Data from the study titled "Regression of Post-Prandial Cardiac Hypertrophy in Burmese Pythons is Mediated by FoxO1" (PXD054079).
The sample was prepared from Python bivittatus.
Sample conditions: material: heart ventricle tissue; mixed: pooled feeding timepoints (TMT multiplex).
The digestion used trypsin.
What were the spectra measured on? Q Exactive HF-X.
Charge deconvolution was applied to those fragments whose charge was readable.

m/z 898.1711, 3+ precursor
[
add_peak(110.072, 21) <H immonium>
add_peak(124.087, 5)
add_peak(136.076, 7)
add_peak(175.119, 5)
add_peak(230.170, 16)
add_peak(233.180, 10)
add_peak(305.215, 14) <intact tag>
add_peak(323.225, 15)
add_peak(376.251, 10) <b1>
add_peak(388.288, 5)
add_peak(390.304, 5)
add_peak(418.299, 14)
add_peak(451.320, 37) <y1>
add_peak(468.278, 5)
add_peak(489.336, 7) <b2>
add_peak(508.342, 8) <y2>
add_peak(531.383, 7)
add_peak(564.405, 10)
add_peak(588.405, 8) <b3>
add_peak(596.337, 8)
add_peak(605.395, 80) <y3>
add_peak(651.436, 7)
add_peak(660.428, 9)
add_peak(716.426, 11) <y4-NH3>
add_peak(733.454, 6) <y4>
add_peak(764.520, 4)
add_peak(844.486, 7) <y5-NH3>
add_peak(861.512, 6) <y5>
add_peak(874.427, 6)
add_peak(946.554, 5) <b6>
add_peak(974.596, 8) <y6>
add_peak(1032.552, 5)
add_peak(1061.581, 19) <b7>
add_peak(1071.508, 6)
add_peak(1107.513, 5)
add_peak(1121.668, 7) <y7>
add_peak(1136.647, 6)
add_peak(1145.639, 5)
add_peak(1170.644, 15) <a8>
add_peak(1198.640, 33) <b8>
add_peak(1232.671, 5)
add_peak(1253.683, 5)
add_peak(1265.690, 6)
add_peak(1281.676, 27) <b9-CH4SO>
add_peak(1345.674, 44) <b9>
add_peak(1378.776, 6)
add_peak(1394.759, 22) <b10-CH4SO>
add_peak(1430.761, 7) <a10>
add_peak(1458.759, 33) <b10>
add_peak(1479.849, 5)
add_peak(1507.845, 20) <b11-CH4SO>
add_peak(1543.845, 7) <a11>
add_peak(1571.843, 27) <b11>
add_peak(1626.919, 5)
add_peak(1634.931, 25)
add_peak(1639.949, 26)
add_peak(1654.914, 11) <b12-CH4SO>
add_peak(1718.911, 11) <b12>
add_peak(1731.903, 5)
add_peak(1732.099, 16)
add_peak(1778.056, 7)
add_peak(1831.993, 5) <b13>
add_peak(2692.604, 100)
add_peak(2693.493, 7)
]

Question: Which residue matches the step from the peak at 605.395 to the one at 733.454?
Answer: Here the gap is 128.059, a match for glutamine (Q) with its residue mass of 128.059.

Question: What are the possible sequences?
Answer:
1. (tmtpro)-ALVQTEDHM(ox)LLFLQQPGK(tmtpro)	99%

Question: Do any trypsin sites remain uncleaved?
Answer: Count: 0.

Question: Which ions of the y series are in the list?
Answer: y1, y2, y3, y4, y5, y6 and y7.

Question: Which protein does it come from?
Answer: ER membrane protein complex subunit 1 (EMC1, A0A9F2R5J4), residues 378 to 395.

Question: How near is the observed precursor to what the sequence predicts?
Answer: The m/z should be 898.1711 in theory, so the error is 0.0 ppm.